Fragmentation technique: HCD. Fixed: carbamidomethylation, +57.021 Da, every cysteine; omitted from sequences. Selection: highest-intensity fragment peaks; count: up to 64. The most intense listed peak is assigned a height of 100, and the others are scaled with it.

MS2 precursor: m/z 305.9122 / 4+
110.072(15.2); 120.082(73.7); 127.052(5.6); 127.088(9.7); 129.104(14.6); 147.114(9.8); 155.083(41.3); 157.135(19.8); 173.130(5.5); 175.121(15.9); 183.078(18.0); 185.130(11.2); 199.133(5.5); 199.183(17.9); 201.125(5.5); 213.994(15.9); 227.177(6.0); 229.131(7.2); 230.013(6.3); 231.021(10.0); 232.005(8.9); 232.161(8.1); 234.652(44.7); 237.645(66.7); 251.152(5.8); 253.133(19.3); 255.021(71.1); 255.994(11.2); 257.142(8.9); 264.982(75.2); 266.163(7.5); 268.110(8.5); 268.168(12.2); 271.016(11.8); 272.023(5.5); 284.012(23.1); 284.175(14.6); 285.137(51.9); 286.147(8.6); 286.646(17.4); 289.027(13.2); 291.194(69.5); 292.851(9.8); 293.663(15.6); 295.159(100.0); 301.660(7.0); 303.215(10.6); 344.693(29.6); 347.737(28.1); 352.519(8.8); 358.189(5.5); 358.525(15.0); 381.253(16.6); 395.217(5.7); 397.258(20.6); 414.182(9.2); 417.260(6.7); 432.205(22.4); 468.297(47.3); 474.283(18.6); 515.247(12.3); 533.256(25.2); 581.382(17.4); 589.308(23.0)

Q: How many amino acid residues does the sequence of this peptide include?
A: A total of 10 residues.

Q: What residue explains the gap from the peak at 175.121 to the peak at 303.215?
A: gap=128.094; residue=lysine (K); residue mass=128.095

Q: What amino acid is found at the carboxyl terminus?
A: R, arginine.

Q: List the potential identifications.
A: FHFTVDGNKR
P(correct): 99%

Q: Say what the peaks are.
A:
- imm. H, 110.072
- imm. F, 120.082
- int TV-CO, 173.130
- y_1, 175.121
- int TV, 201.125
- y_4-NH3(2+), 229.131
- y_4(2+), 237.645
- a_2, 257.142
- b_2, 285.137
- y_5-NH3(2+), 286.646
- y_5(2+), 295.159
- precursor-NH3(4+), 301.660
- y_2, 303.215
- y_6(2+), 344.693
- y_9(3+), 358.525
- y_7(2+), 395.217
- y_3, 417.260
- b_3, 432.205
- y_4, 474.283
- b_4-H2O, 515.247
- b_4, 533.256
- y_5, 589.308

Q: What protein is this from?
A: Succinate dehydrogenase [ubiquinone] flavoprotein subunit, mitochondrial (SDHA, P31040), residues 33 to 42.

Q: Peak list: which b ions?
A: b2, b3 and b4.